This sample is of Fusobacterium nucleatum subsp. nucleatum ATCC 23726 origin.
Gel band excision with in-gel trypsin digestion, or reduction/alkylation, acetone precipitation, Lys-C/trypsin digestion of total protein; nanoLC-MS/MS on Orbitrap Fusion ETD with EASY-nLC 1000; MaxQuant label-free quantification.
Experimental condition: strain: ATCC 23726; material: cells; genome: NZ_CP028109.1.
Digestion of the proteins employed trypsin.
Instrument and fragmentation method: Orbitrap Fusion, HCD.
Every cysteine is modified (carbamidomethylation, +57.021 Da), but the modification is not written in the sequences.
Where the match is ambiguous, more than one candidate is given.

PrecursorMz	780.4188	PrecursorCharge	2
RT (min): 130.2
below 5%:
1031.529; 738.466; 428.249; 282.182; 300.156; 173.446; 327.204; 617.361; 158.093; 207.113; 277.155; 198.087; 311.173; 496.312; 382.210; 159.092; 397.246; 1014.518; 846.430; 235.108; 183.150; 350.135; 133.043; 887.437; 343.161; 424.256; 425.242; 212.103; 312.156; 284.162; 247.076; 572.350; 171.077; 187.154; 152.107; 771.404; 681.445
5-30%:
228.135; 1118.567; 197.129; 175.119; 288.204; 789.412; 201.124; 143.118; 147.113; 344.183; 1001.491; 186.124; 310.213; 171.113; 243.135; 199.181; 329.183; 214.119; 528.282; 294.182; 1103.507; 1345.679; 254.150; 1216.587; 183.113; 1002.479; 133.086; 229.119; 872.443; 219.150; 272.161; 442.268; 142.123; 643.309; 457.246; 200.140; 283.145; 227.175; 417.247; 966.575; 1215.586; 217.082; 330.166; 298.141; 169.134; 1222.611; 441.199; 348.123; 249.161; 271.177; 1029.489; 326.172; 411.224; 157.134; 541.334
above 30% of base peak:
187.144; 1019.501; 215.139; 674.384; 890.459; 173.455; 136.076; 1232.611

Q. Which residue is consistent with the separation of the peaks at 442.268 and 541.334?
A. Delta = 99.066; match: valine (V) (residue mass 99.068).

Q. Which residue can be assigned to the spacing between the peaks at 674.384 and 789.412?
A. A difference of 115.028 is observed; it matches aspartate (D), residue mass 115.027.

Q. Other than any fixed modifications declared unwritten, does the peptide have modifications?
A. None to report.

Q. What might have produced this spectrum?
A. LTLNVETDGSIEIR (99%)

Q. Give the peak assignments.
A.
y(1)-NH3 158.09
y(1) 175.12
internal-SI-H2O 183.11
internal-NV-CO 186.12
a(2) 187.14
b(2)-H2O 197.13
internal-LN-CO 200.14
internal-SI 201.12
internal-NV 214.12
b(2) 215.14
internal-TD 217.08
internal-LN 228.14
internal-VE 229.12
internal-IE 243.14
y(2)-NH3 271.18
y(2) 288.20
b(3)-H2O 310.21
internal-TLN-H2O 311.17
internal-VET-H2O 312.16
internal-LNV 327.20
internal-TLN 329.18
internal-VET 330.17
internal-NVE 343.16
y(3) 417.25
b(4)-H2O 424.26
b(4)-NH3 425.24
internal-TLNV 428.25
b(4) 442.27
b(5) 541.33
y(5) 617.36
y(6) 674.38
y(7) 789.41
y(8)-H2O 872.44
y(8) 890.46
y(9)-H2O 1001.49
y(9)-NH3 1002.48
y(9) 1019.50
y(10) 1118.57
y(11)-NH3 1215.59
y(11)-NH3 M+1 1216.59
y(11) 1232.61

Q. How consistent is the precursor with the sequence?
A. Computed m/z 780.4174, giving +1.8 ppm error.

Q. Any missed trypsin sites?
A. No missed sites.

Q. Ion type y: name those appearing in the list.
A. y1, y2, y3, y5, y6, y7, y8, y9, y10 and y11.

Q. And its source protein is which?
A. DNA-directed RNA polymerase subunit alpha (rpoA, Q8RE44), residues 196 to 209.